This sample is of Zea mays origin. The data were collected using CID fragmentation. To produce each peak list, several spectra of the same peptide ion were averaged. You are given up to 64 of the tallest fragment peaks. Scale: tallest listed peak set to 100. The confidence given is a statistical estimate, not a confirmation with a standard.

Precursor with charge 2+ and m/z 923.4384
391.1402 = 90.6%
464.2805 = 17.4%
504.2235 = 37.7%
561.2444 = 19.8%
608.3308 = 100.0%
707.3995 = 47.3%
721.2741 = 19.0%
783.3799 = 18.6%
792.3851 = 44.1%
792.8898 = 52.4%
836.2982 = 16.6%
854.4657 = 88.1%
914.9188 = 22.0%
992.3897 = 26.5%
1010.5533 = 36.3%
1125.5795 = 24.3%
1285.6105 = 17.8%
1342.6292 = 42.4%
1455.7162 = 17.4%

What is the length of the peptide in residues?
17 residues.

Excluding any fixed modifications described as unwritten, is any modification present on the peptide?
Yes, specifically carbamidomethylation on C6.

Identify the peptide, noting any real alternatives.
1. MMQLGC[Carbamidomethyl]DGVFVGSGIFK | 0.99

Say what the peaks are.
464.2805 y4, 608.3308 y6, 707.3995 y7, 854.4657 y8, 1010.5533 y10, 1125.5795 y11, 1285.6105 y12, 1342.6292 y13, 1455.7162 y14, 792.3851 y15++, 391.1402 b3, 504.2235 b4, 561.2444 b5, 721.2741 b6, 836.2982 b7, 992.3897 b9, 783.3799 y15-H2O++, 914.9188 precursor-NH3++, 792.8898 y15++ iso1

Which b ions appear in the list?
b3, b4, b5, b6, b7 and b9.

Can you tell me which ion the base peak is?
For m/z 608.3308, the assignment is y6: the last 6 residues (GSGIFK), charge 1+.